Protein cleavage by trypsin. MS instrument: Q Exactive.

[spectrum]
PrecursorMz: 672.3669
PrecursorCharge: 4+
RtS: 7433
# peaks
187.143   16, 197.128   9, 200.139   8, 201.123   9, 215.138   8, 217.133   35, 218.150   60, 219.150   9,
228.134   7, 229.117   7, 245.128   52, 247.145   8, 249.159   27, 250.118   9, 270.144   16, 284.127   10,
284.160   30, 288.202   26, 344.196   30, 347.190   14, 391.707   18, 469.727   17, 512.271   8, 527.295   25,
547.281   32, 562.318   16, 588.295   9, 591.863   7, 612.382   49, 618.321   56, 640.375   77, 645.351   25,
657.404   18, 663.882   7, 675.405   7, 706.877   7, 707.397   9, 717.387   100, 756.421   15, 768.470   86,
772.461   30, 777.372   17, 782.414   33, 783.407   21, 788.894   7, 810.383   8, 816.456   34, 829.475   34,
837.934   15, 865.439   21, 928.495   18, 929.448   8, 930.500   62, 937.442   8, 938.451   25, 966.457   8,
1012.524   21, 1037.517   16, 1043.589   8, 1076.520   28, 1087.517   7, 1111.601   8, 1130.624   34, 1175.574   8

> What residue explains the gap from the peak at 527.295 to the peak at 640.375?
gap=113.080; residue=leucine or isoleucine (L/I); residue mass=113.084

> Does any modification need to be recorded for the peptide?
Yes: oxidation on M16.

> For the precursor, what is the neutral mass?
Multiplying (m/z − 1.00728) by 4 gives a neutral mass of 2685.438 Da.

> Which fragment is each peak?
y2 218.150 | y3 347.190 | y6 645.351 | y7 782.414 | y7 2+ 391.707 | y8 929.448 | y9 1076.520 | y10 1175.574 | y10 2+ 588.295 | y15 2+ 837.934 | b4 527.295 | b5 640.375 | b6 768.470 | b13 2+ 756.421 | y2-H2O 200.139 | y2-NH3 201.123 | b17-H2O 2+ 1012.524 | a5 612.382 | internal PFV 344.196

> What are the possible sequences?
  LREQLKPFVVDSVVFM[+15.9949]HNAIEAK, high

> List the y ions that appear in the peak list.
y2, y3, y6, y7, y8, y9, y10 and y15.